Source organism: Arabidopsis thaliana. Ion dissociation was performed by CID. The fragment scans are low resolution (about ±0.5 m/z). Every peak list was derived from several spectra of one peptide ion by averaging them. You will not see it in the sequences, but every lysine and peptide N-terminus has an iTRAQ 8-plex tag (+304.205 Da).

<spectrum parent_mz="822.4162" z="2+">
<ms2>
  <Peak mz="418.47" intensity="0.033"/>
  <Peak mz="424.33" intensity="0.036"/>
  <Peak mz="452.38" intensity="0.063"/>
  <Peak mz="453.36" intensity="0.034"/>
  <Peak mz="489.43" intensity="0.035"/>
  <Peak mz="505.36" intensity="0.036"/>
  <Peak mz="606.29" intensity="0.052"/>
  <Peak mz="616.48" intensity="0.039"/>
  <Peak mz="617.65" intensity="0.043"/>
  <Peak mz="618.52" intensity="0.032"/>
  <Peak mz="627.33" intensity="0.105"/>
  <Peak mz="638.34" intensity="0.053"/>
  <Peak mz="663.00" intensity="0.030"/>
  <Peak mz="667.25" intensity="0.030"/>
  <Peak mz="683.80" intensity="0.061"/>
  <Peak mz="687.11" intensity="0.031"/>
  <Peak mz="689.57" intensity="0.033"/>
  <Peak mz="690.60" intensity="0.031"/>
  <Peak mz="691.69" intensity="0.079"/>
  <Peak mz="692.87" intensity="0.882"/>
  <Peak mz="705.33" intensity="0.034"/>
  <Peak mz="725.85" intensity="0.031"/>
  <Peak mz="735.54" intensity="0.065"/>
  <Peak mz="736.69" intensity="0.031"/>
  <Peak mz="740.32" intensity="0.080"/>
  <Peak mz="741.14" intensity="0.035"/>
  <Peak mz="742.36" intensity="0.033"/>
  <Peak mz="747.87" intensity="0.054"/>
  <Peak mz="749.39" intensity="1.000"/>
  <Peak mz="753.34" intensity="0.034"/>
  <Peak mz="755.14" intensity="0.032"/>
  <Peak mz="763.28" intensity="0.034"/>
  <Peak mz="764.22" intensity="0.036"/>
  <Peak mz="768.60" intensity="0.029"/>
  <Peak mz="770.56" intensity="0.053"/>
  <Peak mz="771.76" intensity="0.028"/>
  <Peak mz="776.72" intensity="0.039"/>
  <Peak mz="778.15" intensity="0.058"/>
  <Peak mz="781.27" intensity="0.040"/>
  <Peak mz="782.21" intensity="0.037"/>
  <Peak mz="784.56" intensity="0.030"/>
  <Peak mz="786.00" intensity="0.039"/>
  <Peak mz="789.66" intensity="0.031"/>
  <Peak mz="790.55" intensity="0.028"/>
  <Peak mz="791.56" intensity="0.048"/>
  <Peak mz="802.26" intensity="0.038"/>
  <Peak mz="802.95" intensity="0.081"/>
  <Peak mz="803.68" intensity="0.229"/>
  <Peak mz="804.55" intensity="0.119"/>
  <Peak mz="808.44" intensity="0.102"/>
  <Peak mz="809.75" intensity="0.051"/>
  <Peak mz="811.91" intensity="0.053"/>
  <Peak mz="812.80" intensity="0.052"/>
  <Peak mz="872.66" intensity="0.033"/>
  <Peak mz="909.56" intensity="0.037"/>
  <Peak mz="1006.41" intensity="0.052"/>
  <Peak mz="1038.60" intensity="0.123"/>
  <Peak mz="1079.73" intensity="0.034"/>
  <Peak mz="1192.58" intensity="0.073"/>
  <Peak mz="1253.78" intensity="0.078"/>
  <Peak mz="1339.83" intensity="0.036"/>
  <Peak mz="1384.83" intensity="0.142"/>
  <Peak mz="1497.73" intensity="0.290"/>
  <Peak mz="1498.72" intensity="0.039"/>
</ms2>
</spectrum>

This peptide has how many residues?
Its length is 12 residues.

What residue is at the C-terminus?
The residue is glutamine (Q).

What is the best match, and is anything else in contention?
FDAGLTESQMIQ
ID confidence: 0.99
Other contenders: n/a

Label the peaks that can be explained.
424.33 is a1, 452.38 is b1, 606.29 is y5, 638.34 is b3, 808.44 is b5, 909.56 is b6, 1006.41 is y9, 1038.60 is b7, 1192.58 is y11, 1253.78 is b9, 1384.83 is b10, 1497.73 is b11, 1498.72 is b11 isotope

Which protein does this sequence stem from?
Glycine dehydrogenase (decarboxylating) 1, mitochondrial (GLDP1, Q94B78), residues 125 to 136.